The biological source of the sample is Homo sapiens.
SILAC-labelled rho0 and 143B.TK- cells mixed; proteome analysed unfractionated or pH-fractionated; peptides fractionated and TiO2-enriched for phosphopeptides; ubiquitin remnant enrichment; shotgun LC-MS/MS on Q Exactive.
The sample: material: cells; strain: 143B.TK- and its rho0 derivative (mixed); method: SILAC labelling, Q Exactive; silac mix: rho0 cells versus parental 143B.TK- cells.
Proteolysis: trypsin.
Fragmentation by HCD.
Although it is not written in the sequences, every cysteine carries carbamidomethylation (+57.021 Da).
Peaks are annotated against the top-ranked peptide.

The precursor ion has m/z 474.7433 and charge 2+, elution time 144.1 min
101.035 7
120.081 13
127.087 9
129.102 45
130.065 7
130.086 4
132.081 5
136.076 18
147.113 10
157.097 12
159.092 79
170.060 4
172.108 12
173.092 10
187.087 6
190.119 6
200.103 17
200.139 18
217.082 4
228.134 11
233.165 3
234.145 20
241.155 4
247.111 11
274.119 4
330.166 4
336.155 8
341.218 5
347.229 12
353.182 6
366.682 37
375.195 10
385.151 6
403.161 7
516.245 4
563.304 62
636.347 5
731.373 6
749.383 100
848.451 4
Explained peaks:
- 147.113: y1
- 234.145: y2
- 347.229: y3
- 563.304: y5
- 749.383: y6
- 375.195: y6 2+
- 848.451: y7
- 101.035: b1
- 200.103: b2
- 129.102: y1-H2O
- 130.086: y1-NH3
- 731.373: y6-H2O
- 366.682: y6-NH3 2+
- 172.108: a2
- 217.082: internal SE
- 274.119: internal WS
- 330.166: internal SEL
- 385.151: internal WSE-H2O
- 403.161: internal WSE
- 516.245: internal WSEL
- 159.092: immonium W
Possible identities:
  (+43.01)-GVWSELSK - 99%
Modifications: carbamylation on the N-terminus; Formula: C42H65N11O14; Calculated monoisotopic mass: 947.4712 Da; Mass error: +0.8 ppm; From protein: Cytoplasmic dynein 1 heavy chain 1 (DYNC1H1, Q14204); Protein's organism: Homo sapiens; Precursor neutral mass: 947.472 Da; Stretches of unproven order: S4-E5